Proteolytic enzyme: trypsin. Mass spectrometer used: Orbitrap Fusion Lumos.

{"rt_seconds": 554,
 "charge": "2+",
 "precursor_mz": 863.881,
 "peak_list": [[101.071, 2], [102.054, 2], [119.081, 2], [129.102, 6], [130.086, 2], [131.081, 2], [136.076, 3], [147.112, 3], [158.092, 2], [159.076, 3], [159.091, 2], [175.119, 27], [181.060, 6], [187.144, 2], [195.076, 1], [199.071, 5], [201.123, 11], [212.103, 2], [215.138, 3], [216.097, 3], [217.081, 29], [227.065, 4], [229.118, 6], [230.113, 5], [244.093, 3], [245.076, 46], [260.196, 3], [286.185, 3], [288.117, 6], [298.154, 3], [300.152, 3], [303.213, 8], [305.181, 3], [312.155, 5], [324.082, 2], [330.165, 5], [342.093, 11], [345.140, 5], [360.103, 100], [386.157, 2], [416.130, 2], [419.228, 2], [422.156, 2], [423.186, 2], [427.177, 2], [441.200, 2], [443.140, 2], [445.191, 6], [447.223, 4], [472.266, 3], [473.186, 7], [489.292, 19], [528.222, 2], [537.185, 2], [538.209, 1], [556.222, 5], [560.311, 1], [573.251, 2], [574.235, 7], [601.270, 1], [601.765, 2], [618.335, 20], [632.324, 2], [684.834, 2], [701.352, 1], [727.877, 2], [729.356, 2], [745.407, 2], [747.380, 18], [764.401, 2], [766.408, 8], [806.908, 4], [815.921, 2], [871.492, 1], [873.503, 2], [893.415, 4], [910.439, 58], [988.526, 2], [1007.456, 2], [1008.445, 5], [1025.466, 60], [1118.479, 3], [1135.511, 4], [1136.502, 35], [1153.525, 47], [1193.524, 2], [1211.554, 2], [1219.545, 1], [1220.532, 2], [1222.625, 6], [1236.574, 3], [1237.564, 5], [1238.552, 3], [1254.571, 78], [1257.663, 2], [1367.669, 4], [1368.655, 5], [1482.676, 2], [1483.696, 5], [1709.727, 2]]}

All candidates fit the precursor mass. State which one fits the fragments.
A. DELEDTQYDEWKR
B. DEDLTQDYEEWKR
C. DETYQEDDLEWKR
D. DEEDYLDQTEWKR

B; DEDLTQDYEEWKR.

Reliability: 99%
Peaks accounted for: {"b3": 360.103, "y9": 1254.571, "y7": 1025.466, "y6": 910.439, "y8": 1153.525, "b2": 245.076, "y8-NH3": 1136.502, "a2": 217.081, "y1": 175.119, "y4": 618.335, "y3": 489.292, "y5": 747.380, "DL-CO internal": 201.123, "b3-H2O": 342.093, "y2": 303.213, "b4": 473.186, "b5": 574.235, "a4": 445.191, "DL internal": 229.118, "TQD internal": 345.140, "y7-NH3": 1008.445, "DLT internal": 330.165, "DLT-H2O internal": 312.155, "TQ internal": 230.113, "b5-H2O": 556.222, "y8-H2O": 1135.511, "y6-NH3": 893.415, "b2-H2O": 227.065, "LT internal": 215.138, "y3-NH3": 472.266, "imm(Y)": 136.076, "y2-NH3": 286.185, "QD-CO internal": 216.097, "QD internal": 244.093, "imm(W)": 159.091, "imm(Q)": 101.071, "YEE internal": 422.156, "TQ-H2O internal": 212.103, "y11": 1482.676, "LT-CO internal": 187.144, "y7-H2O": 1007.456, "imm(E)": 102.054, "DYEE internal": 537.185, "y1-NH3": 158.092}